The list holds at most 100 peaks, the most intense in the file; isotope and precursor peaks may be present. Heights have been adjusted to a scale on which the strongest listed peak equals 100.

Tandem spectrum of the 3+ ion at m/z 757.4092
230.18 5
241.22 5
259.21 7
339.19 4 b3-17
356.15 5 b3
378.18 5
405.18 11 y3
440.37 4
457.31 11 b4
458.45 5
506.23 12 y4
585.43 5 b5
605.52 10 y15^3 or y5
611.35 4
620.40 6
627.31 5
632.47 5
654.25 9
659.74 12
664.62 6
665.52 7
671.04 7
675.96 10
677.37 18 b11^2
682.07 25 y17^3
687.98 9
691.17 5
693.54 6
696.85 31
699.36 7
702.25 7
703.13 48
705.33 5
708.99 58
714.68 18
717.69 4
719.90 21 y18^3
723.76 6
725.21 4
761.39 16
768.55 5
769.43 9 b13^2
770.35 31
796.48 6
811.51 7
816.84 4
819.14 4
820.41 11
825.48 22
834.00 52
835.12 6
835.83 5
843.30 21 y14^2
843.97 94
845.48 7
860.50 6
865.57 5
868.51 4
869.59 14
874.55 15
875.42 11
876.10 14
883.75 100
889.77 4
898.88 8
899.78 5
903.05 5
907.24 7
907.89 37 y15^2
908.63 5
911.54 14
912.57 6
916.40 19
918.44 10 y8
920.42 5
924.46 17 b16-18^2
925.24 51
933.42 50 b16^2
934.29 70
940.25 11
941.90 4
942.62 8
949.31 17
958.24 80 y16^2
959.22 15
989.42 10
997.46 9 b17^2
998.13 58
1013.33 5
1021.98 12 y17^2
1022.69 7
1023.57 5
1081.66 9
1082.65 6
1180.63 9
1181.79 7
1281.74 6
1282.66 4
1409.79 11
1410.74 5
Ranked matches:
#1 LNKTKPIWTRNPSEVTKEE (confidence 99%)
Mods: none
Molecular formula: C100H164N28O32
Theoretical neutral mass: 2269.2066 Da
Cleavages seen: 10 of 18
Species: Schizosaccharomyces pombe
Precursor neutral mass: 2269.206 Da
Stretches of unproven order: P6-N11, P12-S13, E14-V15

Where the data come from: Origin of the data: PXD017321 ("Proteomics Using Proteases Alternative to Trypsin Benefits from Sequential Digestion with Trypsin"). Organism of origin: Schizosaccharomyces pombe OY26. The sample: strain: oy26; material: whole cell lysate; extract: in-gel digest with GluC. Digestion was done with Glu-C. The instrument was LTQ Orbitrap Elite, and the fragmentation method was CID. Fragment m/z values are accurate only to about 0.5.